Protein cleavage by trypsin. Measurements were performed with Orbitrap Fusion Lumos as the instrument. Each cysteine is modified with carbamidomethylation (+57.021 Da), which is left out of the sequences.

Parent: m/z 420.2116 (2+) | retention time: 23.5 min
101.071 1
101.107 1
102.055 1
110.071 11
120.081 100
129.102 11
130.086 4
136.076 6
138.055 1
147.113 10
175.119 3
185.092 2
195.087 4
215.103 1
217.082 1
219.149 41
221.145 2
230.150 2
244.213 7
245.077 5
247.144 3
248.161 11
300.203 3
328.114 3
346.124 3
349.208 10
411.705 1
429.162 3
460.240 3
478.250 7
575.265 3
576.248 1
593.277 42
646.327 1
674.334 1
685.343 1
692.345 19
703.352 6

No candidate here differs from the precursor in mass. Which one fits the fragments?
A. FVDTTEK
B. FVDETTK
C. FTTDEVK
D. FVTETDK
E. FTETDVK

The answer is B. Matched b and y ions by option: 5 for A, 7 for B, 2 for C, 4 for D and 2 for E.

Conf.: 99%
What each peak is:
ion	m/z
immonium K	101.107
immonium E	102.055
immonium F	120.081
y1-H2O	129.102
y1-NH3	130.086
y1	147.113
int. VD	215.103
int. DE-CO	217.082
a2	219.149
y2-H2O	230.150
int. DE	245.077
b2	247.144
y2	248.161
int. DET-H2O	328.114
int. DET	346.124
y3	349.208
y4-H2O	460.240
y4	478.250
y5-H2O	575.265
y5-NH3	576.248
y5	593.277
y6-H2O	674.334
y6	692.345